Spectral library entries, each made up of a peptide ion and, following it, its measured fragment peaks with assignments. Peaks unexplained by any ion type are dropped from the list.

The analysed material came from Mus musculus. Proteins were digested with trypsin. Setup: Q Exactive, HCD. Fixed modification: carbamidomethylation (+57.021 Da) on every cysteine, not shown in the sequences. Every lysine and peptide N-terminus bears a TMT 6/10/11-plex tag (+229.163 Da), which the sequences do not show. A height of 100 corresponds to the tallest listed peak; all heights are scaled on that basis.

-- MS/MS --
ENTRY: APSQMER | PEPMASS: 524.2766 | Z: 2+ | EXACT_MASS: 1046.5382
# m/z	norm. int.	label
230.170	100	tag ion
175.119	84	y1
747.346	57	y6
301.207	45	b1
613.351	43	b4
273.212	35	a1
158.092	19	y1-NH3
313.150	17	internal-PSQ
104.053	17	imm(M)
485.293	16	b3
295.140	15	internal-PSQ-H2O
730.319	12	y6-NH3
101.071	11	imm(Q)
585.356	9	a4
112.087	9	imm(R-NH3)
744.390	9	b5
467.281	8	b3-H2O
873.436	8	b6
261.091	8	internal-ME
287.135	8	y2-NH3
650.293	8	y5
444.191	7	internal-PSQM
Probability: 0.99

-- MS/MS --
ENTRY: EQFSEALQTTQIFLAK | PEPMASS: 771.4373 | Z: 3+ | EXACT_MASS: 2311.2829
# m/z	norm. int.	label
376.276	100	y1
921.452	100	b6
447.313	88	y2
230.170	80	tag ion
707.466	72	y4
850.415	56	b5
560.397	41	y3
1034.536	40	b7
120.081	31	imm(F)
820.550	23	y5
1162.596	21	b8
230.114	20	internal-QT
101.071	19	imm(Q)
634.339	18	b3
212.103	15	internal-QT-H2O
487.272	15	b2
242.150	13	internal-LQ
721.373	13	b4
102.056	9	imm(E)
822.421	8	a5
Probability: 0.99

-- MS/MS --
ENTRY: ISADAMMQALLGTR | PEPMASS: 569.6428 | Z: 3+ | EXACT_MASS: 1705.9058
# m/z	norm. int.	label
616.350	100	b4
687.387	98	b5
104.053	72	imm(M)
818.428	68	b6
630.393	36	y6
333.188	31	y3
758.452	30	y7
559.356	27	y5
446.272	26	y4
175.119	21	y1
230.170	18	tag ion
889.492	13	y8
343.254	13	b1
790.433	12	a6
260.106	11	internal-MQ
101.071	11	imm(Q)
158.092	11	y1-NH3
949.468	11	b7
741.425	10	y7-NH3
316.162	9	y3-NH3
473.329	8	a3
429.246	7	y4-NH3
659.392	7	a5
430.286	7	b2
315.259	7	a1
501.323	7	b3
331.143	6	internal-MQA
200.103	5	internal-QA
185.128	5	internal-AL
313.187	5	internal-QAL
172.108	5	internal-QA-CO
259.140	4	y2-NH3
370.724	4	y7-H2O++
Probability: 0.99